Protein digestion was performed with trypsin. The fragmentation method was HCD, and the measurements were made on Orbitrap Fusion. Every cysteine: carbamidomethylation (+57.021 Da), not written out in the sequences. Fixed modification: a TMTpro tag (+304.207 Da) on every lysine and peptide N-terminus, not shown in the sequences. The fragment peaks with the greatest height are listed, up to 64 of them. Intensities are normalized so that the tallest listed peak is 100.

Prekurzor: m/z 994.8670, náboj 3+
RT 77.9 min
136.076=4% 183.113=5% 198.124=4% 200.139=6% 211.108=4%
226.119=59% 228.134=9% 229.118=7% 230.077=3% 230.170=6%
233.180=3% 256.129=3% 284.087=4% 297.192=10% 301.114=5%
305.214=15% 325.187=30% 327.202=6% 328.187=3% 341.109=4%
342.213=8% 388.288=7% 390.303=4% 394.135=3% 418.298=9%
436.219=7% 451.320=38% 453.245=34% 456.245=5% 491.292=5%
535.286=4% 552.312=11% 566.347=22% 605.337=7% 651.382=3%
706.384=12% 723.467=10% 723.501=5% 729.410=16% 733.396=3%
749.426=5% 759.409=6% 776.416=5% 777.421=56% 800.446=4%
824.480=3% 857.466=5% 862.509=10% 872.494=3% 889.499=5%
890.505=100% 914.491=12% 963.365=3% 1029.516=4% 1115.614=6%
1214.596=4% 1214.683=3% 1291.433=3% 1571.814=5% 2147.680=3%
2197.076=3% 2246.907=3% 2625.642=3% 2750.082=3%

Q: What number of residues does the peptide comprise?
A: Residues: 22.

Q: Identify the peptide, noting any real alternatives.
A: WNTALPQVQVVEVGQDGGAYDK 99%

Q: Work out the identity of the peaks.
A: 451.32 -> y1, 566.35 -> y2, 729.41 -> y3, 800.45 -> y4, 857.47 -> y5, 914.49 -> y6, 1029.52 -> y7, 1214.60 -> y9, 491.29 -> b1, 605.34 -> b2, 706.38 -> b3, 777.42 -> b4, 890.51 -> b5, 1115.61 -> b7, 1214.68 -> b8, 759.41 -> b4-H2O, 872.49 -> b5-H2O, 749.43 -> a4, 862.51 -> a5, 198.12 -> int PQ-CO, 200.14 -> int QV-CO, 211.11 -> int VE-H2O, 226.12 -> int PQ, 228.13 -> int QV, 229.12 -> int VE, 230.08 -> int DGG, 301.11 -> int GQD, 325.19 -> int PQV, 327.20 -> int VQV, 328.19 -> int VVE, 453.25 -> int PQVQ, 456.25 -> int QVVE, 552.31 -> int PQVQV, 651.38 -> int PQVQVV, 136.08 -> immonium Y, 305.21 -> intact tag

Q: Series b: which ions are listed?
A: b1, b2, b3, b4, b5, b7 and b8.

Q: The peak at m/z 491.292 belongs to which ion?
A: At m/z 491.292 the ion is b1, which denotes the first residue (W), charge 1+.

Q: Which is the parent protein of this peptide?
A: Rho guanine nucleotide exchange factor 10-like protein (Arhgef10l, M0RBM9), residues 599 to 620.

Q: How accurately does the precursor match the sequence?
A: Compared with the calculated m/z (994.8654), the error amounts to +1.6 ppm.